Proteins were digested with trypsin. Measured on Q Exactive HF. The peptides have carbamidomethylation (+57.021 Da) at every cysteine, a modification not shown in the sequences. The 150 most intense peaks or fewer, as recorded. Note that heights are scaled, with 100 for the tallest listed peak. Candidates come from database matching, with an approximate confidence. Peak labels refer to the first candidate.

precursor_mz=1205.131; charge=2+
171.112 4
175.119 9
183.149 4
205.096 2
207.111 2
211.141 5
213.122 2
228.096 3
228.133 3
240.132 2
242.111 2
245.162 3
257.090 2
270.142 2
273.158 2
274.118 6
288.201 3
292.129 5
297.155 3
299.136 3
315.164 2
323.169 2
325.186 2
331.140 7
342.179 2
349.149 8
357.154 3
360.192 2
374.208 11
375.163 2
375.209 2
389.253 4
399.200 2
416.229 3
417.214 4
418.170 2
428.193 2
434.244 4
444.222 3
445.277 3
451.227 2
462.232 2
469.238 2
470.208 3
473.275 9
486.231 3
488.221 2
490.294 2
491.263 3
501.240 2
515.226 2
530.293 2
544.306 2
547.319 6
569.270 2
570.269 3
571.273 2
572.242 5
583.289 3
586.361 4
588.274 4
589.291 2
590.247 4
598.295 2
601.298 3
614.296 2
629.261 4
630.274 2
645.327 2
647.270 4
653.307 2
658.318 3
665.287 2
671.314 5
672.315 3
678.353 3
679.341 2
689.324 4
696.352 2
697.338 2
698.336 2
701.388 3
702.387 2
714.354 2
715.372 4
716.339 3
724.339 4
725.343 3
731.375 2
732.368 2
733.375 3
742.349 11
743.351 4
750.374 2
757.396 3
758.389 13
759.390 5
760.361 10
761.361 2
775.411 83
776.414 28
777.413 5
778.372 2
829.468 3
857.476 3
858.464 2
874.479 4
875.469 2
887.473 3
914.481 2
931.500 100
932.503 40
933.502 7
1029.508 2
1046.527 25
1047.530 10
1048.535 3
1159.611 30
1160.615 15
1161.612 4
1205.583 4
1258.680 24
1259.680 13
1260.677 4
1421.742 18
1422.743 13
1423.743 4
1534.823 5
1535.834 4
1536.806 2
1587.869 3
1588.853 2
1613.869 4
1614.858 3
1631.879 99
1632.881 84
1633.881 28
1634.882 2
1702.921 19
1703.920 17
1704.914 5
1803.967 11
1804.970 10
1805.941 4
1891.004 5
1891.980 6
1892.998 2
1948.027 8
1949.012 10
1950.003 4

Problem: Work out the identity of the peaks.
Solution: 175.119 y1 | 288.201 y2 | 389.253 y3 | 490.294 y4 | 547.319 y5 | 678.353 y6 | 775.411 y7 | 874.479 y8 | 931.500 y9 | 1046.527 y10 | 1159.611 y11 | 1258.680 y12 | 1421.742 y13 | 1534.823 y14 | 1631.879 y15 | 1702.921 y16 | 1803.967 y17 | 1891.004 y18 | 1948.027 y19 | 171.112 b2 | 228.133 b3 | 315.164 b4 | 462.232 b5 | 778.372 b9 | 473.275 y4-17 | 530.293 y5-17 | 757.396 y7-18 | 758.389 y7-17 | 914.481 y9-17 | 1029.508 y10-17 | 1613.869 y15-18 | 297.155 b4-18 | 444.222 b5-18 | 501.240 b6-18 | 588.274 b7-18 | 689.324 b8-18 | 760.361 b9-18 | 750.374 a9 | 205.096 int. FG | 270.142 int. TAP | 274.118 int. GSF-18 | 292.129 int. GSF | 349.149 int. GSFG | 374.208 int. PLY | 586.361 int. PLYVI | 601.298 int. PMGTTI | 701.388 int. PLYVID | 375.209 int. PLY M+1 | 702.387 int. PLYVID M+1 | 759.390 y7-17 M+1 | 761.361 b9-18 M+1 | 776.414 y7 M+1 | 777.413 y7 M+2 | 932.503 y9 M+1 | 933.502 y9 M+2 | 1047.530 y10 M+1 | 1048.535 y10 M+2 | 1160.615 y11 M+1 | 1161.612 y11 M+2 | 1259.680 y12 M+1 | 1260.677 y12 M+2 | 1422.743 y13 M+1 | 1423.743 y13 M+2 | 1535.834 y14 M+1 | 1614.858 y15-18 M+1 | 1632.881 y15 M+1 | 1633.881 y15 M+2 | 1634.882 y15 M+3 | 1703.920 y16 M+1 | 1704.914 y16 M+2 | 1804.970 y17 M+1

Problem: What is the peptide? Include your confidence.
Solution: GIGSFGSTAPLYVIDGVPMGTTIR (prob. 99%)

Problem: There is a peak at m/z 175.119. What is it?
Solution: Peak at m/z 175.119, assigned y1: the last residue (R), charge 1+.

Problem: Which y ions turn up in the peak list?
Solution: y1, y2, y3, y4, y5, y6, y7, y8, y9, y10, y11, y12, y13, y14, y15, y16, y17, y18 and y19.